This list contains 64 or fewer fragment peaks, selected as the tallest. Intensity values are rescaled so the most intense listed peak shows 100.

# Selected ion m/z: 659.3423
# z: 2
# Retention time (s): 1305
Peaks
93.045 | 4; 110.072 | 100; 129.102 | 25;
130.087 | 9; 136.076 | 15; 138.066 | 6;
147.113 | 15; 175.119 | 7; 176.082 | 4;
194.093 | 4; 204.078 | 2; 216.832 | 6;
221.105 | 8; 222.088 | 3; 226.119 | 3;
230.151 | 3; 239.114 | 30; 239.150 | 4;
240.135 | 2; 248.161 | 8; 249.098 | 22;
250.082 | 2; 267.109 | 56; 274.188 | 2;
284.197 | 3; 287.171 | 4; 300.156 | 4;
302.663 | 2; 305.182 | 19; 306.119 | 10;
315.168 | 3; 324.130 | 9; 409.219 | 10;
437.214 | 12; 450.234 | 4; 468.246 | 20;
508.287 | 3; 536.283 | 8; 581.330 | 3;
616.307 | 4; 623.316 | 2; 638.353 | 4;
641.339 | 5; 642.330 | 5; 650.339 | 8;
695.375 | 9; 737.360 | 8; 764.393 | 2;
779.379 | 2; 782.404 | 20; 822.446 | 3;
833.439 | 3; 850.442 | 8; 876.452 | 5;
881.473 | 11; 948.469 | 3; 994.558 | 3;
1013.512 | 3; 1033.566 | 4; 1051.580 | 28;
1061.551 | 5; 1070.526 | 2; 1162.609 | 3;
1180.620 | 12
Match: HEGLVSGGLYGTK
Posterior probability: 0.99
Other possibilities: -
Modifications: none | Molecular formula: C58H92N16O19 | Calculated monoisotopic mass: 1316.6725 Da | Cleavages seen: 12 of 12 | From protein: Cathepsin B-like cysteine proteinase (EmCBP1, E9RH13) | Position in protein: 183-195 | Taxon: Echinococcus multilocularis | Observed mass: 1316.670 Da
Peak identities:
147.113: y1
248.161: y2
305.182: y3
468.246: y4
581.330: y5
638.353: y6
695.375: y7
782.404: y8
881.473: y9
994.558: y10
1051.580: y11
1180.620: y12
267.109: b2
324.130: b3
437.214: b4
536.283: b5
623.316: b6
737.360: b8
850.442: b9
1013.512: b10
1070.526: b11
129.102: y1-H2O
130.087: y1-NH3
230.151: y2-H2O
287.171: y3-H2O
450.234: y4-H2O
764.393: y8-H2O
1033.566: y11-H2O
1162.609: y12-H2O
249.098: b2-H2O
306.119: b3-H2O
239.114: a2
409.219: a4
508.287: a5
822.446: a9
650.339: precursor-H2O^2
300.156: int. EGL
315.168: int. SGGL
110.072: H immonium
136.076: Y immonium

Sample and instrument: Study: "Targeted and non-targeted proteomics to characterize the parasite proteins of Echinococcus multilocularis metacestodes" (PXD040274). organism=Echinococcus multilocularis. Sample details: material: metacestode vesicle tissue; method: nanoLC C18, Q Exactive, data-dependent label-free. The digest was prepared with trypsin. Ions fragmented via HCD.